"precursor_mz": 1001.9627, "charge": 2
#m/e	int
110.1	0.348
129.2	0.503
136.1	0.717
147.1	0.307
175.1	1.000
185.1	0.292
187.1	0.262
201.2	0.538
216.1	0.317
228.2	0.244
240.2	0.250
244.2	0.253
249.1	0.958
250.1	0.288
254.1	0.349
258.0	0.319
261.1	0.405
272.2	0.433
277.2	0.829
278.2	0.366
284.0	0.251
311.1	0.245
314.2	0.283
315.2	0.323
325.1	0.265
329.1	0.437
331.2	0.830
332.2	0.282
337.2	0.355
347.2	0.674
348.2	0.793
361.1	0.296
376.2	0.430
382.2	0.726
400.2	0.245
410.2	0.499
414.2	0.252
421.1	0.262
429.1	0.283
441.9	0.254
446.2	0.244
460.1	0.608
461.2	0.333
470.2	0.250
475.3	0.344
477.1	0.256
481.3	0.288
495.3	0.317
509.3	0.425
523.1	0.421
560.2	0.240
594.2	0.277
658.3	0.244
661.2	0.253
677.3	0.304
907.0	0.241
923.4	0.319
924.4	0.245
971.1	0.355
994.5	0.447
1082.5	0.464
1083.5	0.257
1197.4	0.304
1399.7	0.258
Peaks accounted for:
mz,ion
175.1,y1 +R
347.2,y3 +GD
923.4,y8
994.5,y9 +A
277.2,b2 +YL
348.2,b3 +A
477.1,b4 +E
658.3,b6-H2O
249.1,a2
Best candidate: YLAEQAMDSANSYVIGDR (90%)
Modifications: none
Formula: C85H131N23O31S
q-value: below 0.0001
Measured neutral mass: 2001.911 Da
Order not shown by the fragments: Y1-L2, Q5-S9, N11-I15, G16-D17

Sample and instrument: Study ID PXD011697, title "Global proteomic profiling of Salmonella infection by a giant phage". This one is from Salmonella phage SPN3US. Experimental condition: material: cells; medium: M9CA medium with glucose. Digestion enzyme: trypsin. The instrument in this experiment was Orbitrap Fusion Lumos. Low-resolution MS/MS; allow 0.5 m/z on fragment masses.